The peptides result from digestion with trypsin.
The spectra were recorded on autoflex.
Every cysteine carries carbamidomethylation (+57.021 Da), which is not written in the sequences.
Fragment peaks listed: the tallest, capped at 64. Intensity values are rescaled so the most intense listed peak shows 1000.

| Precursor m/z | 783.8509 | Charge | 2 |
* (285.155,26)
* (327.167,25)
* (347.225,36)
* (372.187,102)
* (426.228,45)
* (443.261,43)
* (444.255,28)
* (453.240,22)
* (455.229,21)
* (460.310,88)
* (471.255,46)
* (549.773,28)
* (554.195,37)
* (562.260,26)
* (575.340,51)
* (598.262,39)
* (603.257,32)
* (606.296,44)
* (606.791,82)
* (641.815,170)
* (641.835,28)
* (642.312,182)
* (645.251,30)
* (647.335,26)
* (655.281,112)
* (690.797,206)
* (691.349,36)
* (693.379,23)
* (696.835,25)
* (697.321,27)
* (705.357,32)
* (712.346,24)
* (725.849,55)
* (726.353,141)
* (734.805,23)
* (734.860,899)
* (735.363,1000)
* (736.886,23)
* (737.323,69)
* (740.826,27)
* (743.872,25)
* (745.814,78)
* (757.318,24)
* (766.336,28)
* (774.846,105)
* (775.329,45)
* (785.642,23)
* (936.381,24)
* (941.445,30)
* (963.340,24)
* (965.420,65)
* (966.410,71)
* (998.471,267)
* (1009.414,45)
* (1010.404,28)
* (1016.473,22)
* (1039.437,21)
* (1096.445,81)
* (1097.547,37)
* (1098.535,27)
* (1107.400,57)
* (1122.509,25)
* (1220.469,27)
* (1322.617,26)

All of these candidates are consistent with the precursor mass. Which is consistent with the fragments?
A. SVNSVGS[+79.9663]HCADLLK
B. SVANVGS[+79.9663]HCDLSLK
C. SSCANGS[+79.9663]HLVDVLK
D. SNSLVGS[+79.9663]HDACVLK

B fits best. b and y ion matches: 1 for A, 14 for B, 0 for C and 2 for D.

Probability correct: 99%
Marked peaks: 735.363 [y6], 734.860 [precursor-H3PO4++], 998.471 [y9-H3PO4], 690.797 [y12++], 642.312 [y12-H3PO4++ isotope], 641.815 [y12-H3PO4++], 655.281 [y11++], 774.846 [precursor-H2O++], 372.187 [b4], 460.310 [y4], 1096.445 [y9], 1107.400 [b10], 575.340 [y5], 471.255 [b5], 1009.414 [b10-H3PO4], 775.329 [precursor-NH3++], 606.296 [y11-H3PO4++], 443.261 [a5], 598.262 [y10++], 554.195 [b10++], 1097.547 [y10-H3PO4], 347.225 [y3], 691.349 [y13-H3PO4++], 941.445 [y8-H3PO4], 645.251 [b12-H2O++], 1220.469 [b11], 285.155 [int(VAN)], 1322.617 [b13-H3PO4], 1122.509 [b11-H3PO4], 453.240 [b5-H2O], 1039.437 [y8]